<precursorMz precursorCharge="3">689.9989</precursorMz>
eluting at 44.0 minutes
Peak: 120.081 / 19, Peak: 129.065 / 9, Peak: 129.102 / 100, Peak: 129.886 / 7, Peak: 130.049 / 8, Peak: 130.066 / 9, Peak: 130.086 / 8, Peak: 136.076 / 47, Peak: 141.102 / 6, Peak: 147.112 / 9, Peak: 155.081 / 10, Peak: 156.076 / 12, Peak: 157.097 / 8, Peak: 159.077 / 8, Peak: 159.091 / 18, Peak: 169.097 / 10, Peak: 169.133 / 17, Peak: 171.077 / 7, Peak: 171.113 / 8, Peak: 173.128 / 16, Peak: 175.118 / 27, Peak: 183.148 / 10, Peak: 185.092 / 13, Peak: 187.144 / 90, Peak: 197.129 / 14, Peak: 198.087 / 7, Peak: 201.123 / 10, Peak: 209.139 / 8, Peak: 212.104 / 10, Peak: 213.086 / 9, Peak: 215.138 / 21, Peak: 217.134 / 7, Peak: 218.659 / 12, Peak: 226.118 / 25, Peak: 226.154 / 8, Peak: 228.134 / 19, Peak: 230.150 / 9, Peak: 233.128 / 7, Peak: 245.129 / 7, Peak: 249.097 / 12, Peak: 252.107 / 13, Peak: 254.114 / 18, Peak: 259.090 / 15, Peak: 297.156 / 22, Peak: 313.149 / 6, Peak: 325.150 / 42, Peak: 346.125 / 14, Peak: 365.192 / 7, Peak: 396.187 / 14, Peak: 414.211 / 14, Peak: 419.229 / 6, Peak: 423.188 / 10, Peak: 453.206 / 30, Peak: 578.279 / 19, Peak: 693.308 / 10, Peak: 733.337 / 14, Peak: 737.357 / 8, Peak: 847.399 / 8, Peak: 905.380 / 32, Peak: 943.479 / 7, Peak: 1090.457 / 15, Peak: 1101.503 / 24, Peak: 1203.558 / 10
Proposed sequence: [Gln->pyro-Glu]-QAAAAGLGVSASPVPDDHHER (99%)
Calculated mass: 2066.9770 Da
Precursor error: -1.0 ppm
Matched intensity: 30%
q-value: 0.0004
Residues the ladder does not order: Q1-A3, L7-S12, P13-V14, P15-D16, H18-E20
Fragment assignments: 155.081: a2; 175.118: y1; 212.104: y3-H2O 2+; 226.118: a3; 228.134: internal-GLG; 254.114: b3; 297.156: a4; 325.150: b4; 396.187: b5; 453.206: b6; 578.279: y4; 693.308: y5; 905.380: y7; 1101.503: y9

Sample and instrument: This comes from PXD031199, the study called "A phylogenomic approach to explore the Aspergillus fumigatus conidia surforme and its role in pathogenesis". The peptides result from digestion with trypsin. Instrument: Q Exactive HF.